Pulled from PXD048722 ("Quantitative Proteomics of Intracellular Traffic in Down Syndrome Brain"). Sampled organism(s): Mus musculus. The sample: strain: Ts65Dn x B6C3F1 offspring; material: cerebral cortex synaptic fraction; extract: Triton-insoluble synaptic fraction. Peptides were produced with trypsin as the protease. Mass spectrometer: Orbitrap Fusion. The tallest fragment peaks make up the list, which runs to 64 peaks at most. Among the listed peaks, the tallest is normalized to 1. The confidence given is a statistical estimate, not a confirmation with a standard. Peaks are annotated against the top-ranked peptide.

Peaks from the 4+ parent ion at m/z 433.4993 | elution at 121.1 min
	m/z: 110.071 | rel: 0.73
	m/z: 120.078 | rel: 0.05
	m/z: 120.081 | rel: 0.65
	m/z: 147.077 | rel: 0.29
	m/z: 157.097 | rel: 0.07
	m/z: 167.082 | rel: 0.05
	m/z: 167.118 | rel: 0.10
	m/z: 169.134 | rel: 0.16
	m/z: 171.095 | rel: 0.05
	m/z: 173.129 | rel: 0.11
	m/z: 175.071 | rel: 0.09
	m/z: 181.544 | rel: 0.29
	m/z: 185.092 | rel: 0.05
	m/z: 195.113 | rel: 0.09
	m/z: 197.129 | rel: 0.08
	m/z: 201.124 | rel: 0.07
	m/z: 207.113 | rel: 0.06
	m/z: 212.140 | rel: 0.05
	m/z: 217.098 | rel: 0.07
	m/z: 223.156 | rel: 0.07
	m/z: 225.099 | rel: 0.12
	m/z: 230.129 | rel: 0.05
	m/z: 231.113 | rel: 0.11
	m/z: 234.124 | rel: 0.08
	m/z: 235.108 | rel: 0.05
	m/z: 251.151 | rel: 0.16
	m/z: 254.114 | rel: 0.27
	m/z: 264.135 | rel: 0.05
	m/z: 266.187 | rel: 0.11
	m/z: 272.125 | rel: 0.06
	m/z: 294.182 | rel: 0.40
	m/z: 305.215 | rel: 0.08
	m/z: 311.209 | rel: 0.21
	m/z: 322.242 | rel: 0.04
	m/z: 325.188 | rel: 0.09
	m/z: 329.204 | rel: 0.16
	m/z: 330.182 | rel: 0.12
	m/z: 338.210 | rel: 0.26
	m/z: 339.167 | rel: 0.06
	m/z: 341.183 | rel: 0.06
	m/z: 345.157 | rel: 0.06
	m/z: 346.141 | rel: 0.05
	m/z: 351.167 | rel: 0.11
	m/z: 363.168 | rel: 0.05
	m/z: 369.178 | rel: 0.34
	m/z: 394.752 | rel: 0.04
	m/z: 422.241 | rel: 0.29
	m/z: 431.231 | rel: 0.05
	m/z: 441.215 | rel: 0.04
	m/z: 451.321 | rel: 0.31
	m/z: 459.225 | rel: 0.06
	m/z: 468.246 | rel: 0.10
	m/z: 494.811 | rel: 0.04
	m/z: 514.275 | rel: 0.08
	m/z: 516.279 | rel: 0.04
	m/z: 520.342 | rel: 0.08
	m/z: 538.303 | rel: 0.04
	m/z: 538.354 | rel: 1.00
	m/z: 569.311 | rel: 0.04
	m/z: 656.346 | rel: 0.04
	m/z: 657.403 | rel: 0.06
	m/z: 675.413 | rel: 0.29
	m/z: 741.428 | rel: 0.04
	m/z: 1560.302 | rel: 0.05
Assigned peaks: 451.32 -> y1; 538.35 -> y2; 675.41 -> y3; 338.21 -> y3++; 394.75 -> y4++; 494.81 -> y6++; 175.07 -> b2; 272.13 -> b3; 369.18 -> b4; 468.25 -> b5; 520.34 -> y2-H2O; 657.40 -> y3-H2O; 329.20 -> y3-H2O++; 254.11 -> b3-H2O; 351.17 -> b4-H2O; 147.08 -> a2; 341.18 -> a4; 157.10 -> internal SP-CO; 167.08 -> internal SP-H2O; 167.12 -> internal PP-CO; 169.13 -> internal PV-CO; 173.13 -> internal SL-CO; 185.09 -> internal SP; 195.11 -> internal PP; 197.13 -> internal PV; 201.12 -> internal SL; 207.11 -> internal FS-CO; 217.10 -> internal FS-H2O; 223.16 -> internal LH-CO; 225.10 -> internal HS; 235.11 -> internal FS; 251.15 -> internal LH; 294.18 -> internal PPV; 325.19 -> internal PVQ; 345.16 -> internal QFS-H2O; 363.17 -> internal QFS; 422.24 -> internal PPVQ; 569.31 -> internal PPVQF; 656.35 -> internal PPVQFS; 110.07 -> imm. H; 120.08 -> imm. F; 305.22 -> cleaved tag
Top hit: SSPPVQFSLLHSK[TMTpro] (99%)
Calculated mass: 1729.9688 Da
Matched intensity: 81%
Cleavages seen: 9 of 12
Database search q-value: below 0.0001
Protein: AP-2 complex subunit alpha-1 (Ap2a1, P17426)
Location: 517-529
Precursor neutral mass: 1729.968 Da
Order taken from the database: Q6-F7, S8-L9